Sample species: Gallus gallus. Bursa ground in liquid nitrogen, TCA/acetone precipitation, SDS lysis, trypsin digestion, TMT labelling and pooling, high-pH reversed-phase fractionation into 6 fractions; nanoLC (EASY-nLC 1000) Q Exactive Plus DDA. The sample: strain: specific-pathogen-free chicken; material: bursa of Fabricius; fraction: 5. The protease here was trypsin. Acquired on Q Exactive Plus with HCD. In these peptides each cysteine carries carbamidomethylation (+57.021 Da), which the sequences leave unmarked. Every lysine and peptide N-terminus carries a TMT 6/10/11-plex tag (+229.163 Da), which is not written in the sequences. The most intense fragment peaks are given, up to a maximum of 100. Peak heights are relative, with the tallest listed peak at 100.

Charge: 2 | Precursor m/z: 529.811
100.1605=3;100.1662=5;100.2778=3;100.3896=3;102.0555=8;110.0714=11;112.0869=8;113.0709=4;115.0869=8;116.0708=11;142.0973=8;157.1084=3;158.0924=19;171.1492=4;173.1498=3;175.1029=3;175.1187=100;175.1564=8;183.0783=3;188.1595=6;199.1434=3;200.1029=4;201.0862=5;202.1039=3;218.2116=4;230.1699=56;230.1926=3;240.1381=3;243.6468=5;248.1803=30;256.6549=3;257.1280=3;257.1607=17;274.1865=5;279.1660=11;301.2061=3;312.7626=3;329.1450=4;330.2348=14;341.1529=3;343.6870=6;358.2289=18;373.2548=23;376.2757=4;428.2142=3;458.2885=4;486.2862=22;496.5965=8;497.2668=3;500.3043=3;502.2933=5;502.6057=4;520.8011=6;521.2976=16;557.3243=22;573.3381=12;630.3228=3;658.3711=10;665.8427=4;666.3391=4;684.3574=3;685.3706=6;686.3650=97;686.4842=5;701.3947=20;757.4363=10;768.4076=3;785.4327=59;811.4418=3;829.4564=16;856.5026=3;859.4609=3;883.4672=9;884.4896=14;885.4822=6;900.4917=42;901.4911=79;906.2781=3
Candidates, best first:
  QQAEVVR (99%)
Molecular formula: C42[13C]4H80N13[15N]O14; Monoisotopic mass: 1057.6083 Da; Matched intensity: 61%; Backbone bonds with an ion: 6 of 6; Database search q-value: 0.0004; Order taken from the database: none
Fragment annotation: {"102.0555": "Imm-E", "112.0869": "Imm-R-NH3", "157.1084": "y1-H2O", "158.0924": "y1-NH3", "171.1492": "internal-VV-CO", "175.1187": "y1", "199.1434": "internal-VV", "200.1029": "internal-QA", "201.0862": "internal-AE", "230.1699": "cleaved tag", "257.1607": "y2-NH3", "274.1865": "y2", "329.1450": "internal-QAE", "330.2348": "a1", "358.2289": "b1", "373.2548": "y3", "428.2142": "internal-QAEV", "458.2885": "a2", "486.2862": "b2", "502.2933": "y4", "520.8011": "precursor-H2O^2", "521.2976": "precursor-NH3^2", "557.3243": "b3", "573.3381": "y5", "658.3711": "a4", "684.3574": "y6-NH3", "686.3650": "b4", "701.3947": "y6", "757.4363": "a5", "768.4076": "b5-NH3", "785.4327": "b5"}